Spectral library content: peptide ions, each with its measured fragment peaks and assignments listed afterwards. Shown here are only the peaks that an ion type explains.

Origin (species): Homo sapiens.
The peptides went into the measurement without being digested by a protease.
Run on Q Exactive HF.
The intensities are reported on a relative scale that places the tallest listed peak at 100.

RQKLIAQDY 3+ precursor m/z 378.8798
84.045 26 Q-NH3 immonium
84.081 40 K-NH3 immonium
86.097 65 L/I immonium
88.040 9 D immonium
101.071 8 Q immonium
136.075 100 Y immonium
182.081 25 y1
254.671 6 b4-H2O^2
263.676 5 b4^2
413.262 7 b3
526.341 6 b4
611.438 7 a5
639.430 5 b5
Estimated confidence: 0.98

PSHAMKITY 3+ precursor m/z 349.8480
74.060 23 T immonium
84.081 55 K-NH3 immonium
86.097 100 L/I immonium
104.053 9 M immonium
110.071 48 H immonium
136.075 62 Y immonium
182.081 35 y1
283.127 9 y2
296.135 9 internal SHA
304.139 7 b3-H2O
322.149 8 b3
393.188 17 b4
524.227 7 b5
Estimated confidence: 0.99

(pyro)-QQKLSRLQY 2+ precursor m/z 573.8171
84.045 50 a1
84.081 87 K-NH3 immonium
86.097 54 L/I immonium
101.071 19 Q immonium
136.075 43 Y immonium
182.081 25 y1
212.102 16 a2
240.097 28 b2
242.149 10 internal LQ
292.128 20 y2-H2O
293.110 13 y2-NH3
340.197 10 a3
351.164 13 b3-NH3
357.223 13 internal LSR
362.708 12 b6^2
453.280 12 a4
463.265 11 b4-H2O
481.276 31 b4
565.305 8 precursor-NH3^2
579.324 14 y4
649.326 9 y5-NH3
666.355 100 y5
724.405 17 b6
779.438 88 y6
907.535 23 y7
Estimated confidence: 0.99

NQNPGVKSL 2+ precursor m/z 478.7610
70.066 92 P immonium
72.081 22 V immonium
84.045 18 Q-NH3 immonium
84.081 100 K-NH3 immonium
86.097 99 L/I immonium
87.056 88 a1
101.071 46 Q immonium
132.102 21 y1
219.134 29 y2
226.082 90 b2-NH3
243.107 80 b2
254.149 27 internal PGV
269.124 28 internal NPG
347.228 36 y3
600.370 60 y6
Estimated confidence: 0.99